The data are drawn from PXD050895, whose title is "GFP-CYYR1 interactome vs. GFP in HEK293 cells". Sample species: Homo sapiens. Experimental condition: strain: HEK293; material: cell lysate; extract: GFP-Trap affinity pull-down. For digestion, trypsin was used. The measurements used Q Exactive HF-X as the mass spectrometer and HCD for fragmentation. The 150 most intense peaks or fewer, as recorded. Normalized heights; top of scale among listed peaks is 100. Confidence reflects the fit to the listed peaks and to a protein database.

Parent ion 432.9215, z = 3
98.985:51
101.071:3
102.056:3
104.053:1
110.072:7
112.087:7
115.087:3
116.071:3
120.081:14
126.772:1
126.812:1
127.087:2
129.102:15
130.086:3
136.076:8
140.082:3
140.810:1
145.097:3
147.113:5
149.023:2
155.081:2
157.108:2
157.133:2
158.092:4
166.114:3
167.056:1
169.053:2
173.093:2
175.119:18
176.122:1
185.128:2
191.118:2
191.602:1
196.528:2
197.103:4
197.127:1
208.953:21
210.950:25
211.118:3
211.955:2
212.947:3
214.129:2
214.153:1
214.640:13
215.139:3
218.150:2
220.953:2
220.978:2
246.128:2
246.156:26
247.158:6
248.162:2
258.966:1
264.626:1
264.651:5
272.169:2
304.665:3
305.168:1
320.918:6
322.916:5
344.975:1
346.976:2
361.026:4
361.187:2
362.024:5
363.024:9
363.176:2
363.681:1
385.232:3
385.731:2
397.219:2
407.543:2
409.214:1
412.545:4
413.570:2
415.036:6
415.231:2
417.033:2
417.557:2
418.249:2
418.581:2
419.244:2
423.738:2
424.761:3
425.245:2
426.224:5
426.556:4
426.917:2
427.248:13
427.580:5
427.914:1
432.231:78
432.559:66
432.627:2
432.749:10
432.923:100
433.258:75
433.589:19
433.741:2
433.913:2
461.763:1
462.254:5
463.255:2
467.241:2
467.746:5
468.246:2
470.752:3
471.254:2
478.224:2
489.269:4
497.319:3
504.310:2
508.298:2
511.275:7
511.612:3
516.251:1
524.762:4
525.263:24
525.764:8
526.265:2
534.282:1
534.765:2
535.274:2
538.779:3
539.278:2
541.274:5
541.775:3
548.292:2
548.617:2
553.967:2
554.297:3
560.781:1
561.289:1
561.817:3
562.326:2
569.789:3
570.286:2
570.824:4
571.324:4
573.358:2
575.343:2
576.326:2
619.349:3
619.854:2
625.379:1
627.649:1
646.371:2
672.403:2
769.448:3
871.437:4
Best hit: RTNRPPLSLSR 40%
Explained peaks:
- 112.087: imm. R-NH3
- 157.108: y1-H2O
- 158.092: y1-NH3
- 175.119: y1
- 176.122: y1 iso1
- 264.651: b4++
- 304.665: b5-NH3++
- 305.168: b5-NH3++ iso1
- 385.232: y7++
- 385.731: y7++ iso1
- 418.249: b7++
- 426.917: precursor-H2O+++
- 427.248: precursor-NH3+++
- 427.580: precursor-NH3+++ iso1
- 427.914: precursor-NH3+++ iso2
- 461.763: b8++
- 511.275: b4-NH3
- 561.817: b10++
- 570.824: y10++
- 571.324: y10++ iso1
- 575.343: y5
- 672.403: y6
- 769.448: y7